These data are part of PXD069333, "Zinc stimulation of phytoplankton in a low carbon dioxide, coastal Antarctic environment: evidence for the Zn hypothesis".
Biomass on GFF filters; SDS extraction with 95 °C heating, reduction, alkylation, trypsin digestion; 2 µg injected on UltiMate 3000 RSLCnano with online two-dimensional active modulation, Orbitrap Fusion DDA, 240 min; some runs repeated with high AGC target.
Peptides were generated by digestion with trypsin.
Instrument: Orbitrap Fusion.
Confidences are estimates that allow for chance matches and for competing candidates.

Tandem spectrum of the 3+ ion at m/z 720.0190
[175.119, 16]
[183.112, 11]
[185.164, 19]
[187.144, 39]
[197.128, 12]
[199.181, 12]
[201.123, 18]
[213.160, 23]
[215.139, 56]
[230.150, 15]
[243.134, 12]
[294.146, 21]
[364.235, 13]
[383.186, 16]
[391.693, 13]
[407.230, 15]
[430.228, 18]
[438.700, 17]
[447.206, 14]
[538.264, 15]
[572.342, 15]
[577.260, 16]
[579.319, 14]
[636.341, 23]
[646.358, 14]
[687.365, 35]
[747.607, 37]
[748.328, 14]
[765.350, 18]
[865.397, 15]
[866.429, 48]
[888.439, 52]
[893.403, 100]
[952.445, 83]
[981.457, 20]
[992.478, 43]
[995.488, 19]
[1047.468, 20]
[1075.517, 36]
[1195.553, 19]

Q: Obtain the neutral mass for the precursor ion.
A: The neutral mass is 2157.035 Da, from (m/z − 1.00728) × 3.

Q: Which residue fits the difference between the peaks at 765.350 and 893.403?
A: The gap is 128.053, which matches glutamine (Q), residue mass 128.059.

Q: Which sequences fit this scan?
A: LIHDDNGQVTISNDGATIM(ox)K
ID confidence: confident

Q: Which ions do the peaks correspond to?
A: 183.112 = internal VT-H2O, 187.144 = internal TI-CO, 197.128 = internal TI-H2O, 199.181 = a2, 201.123 = internal VT, 215.139 = internal TI, 230.150 = y2-CH4SO, 294.146 = y2, 364.235 = b3, 383.186 = b7²⁺, 407.230 = y3, 438.700 = b8-NH3²⁺, 447.206 = b8²⁺, 538.264 = b10-H2O²⁺, 572.342 = y6-CH4SO, 579.319 = y5, 636.341 = y6, 687.365 = y7-CH4SO, 748.328 = b7-NH3, 765.350 = b7, 865.397 = y8, 888.439 = y9-CH4SO, 893.403 = b8, 952.445 = y9, 992.478 = b9, 1075.517 = b10-H2O